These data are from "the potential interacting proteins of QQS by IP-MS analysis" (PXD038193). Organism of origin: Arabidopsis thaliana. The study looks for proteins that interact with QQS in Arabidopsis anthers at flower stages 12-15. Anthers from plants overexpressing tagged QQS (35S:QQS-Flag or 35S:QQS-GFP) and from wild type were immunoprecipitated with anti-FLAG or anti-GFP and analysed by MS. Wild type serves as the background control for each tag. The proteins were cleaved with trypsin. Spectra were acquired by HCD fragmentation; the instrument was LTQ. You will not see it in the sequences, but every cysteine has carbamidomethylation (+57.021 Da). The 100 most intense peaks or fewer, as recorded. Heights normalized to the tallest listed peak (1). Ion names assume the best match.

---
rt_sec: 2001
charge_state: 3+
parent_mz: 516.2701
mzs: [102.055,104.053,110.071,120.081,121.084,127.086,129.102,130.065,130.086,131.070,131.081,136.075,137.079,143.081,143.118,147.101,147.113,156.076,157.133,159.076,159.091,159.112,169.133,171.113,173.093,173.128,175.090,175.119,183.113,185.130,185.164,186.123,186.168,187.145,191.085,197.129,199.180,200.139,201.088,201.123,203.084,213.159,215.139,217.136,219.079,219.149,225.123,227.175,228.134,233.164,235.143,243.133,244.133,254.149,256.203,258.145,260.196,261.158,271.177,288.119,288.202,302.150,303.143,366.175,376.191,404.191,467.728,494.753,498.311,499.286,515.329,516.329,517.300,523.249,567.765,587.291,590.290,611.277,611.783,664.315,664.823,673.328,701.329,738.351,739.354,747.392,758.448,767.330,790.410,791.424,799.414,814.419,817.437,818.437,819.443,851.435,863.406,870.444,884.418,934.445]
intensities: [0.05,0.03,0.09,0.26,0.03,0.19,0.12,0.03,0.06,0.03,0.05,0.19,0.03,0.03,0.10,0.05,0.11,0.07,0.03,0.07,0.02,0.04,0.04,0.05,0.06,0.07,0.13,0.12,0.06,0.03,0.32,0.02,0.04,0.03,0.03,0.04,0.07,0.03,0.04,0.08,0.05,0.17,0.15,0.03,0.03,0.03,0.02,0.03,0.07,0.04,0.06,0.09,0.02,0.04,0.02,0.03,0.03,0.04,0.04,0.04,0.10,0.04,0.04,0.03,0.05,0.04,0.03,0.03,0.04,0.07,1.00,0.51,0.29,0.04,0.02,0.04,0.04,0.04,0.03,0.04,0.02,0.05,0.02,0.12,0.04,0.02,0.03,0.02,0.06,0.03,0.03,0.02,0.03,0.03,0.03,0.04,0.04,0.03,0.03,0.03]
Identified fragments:
  147.11 y1
  260.20 y2
  863.41 y7
  934.45 y8
  467.73 y8 2+
  567.77 y10 2+
  611.28 y11 2+
  213.16 b2
  129.10 y1-H2O
  130.09 y1-NH3
  799.41 y7-CH4SO
  870.44 y8-CH4SO
  185.16 a2
  288.12 int. SAE
  102.06 imm(E)
  104.05 imm(M)
  110.07 imm(H)
  120.08 imm(F)
  121.08 imm(F) iso1
  186.17 a2 iso1
  611.78 y11 2+ iso1
Suggested sequence: VLISAEAGDFHM[Oxidation]LK, confident, 99%
Molecular formula: C69H111N17O21S | Calculated monoisotopic mass: 1545.7861 Da | Matched intensity: 22% | Bonds covered: 7 of 13 | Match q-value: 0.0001 | Order not shown by the fragments: V1-L2, A5-E6, G8-M12